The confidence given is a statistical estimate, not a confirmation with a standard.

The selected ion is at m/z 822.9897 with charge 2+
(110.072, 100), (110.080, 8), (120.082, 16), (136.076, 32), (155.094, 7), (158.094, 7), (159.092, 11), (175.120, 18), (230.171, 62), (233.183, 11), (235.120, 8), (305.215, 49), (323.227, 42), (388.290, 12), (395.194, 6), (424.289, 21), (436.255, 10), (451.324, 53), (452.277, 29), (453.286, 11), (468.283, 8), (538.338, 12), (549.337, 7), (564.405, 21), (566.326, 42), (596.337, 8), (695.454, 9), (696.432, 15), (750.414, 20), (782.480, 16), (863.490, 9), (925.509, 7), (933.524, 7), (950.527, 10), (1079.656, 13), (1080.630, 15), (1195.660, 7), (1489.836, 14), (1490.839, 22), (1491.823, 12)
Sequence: (+304.21)-FNPSISMIK(+304.21)
Match confidence: confident, 99%
Elemental formula: C63[13C]14H127N13[15N]4O19S; Theoretical neutral mass: 1643.9566 Da; Precursor error: +5.0 ppm; Share of listed intensity explained: 41%; Bonds covered: 7 of 8; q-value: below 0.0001; Order not fixed by the main ion series: P3-S4
Identified fragments: 451.324 = y1, 564.405 = y2, 695.454 = y3, 782.480 = y4, 1079.656 = y7, 452.277 = b1, 566.326 = b2, 750.414 = b4, 863.490 = b5, 950.527 = b6, 424.289 = a1, 538.338 = a2, 120.082 = imm. F, 305.215 = tag ion

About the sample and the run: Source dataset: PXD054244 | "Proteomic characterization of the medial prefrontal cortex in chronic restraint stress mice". The origin of the sample is Mus musculus. Sample details: material: medial prefrontal cortex. Digestion of the proteins employed trypsin. Mass spectrometer used: Orbitrap Fusion Lumos.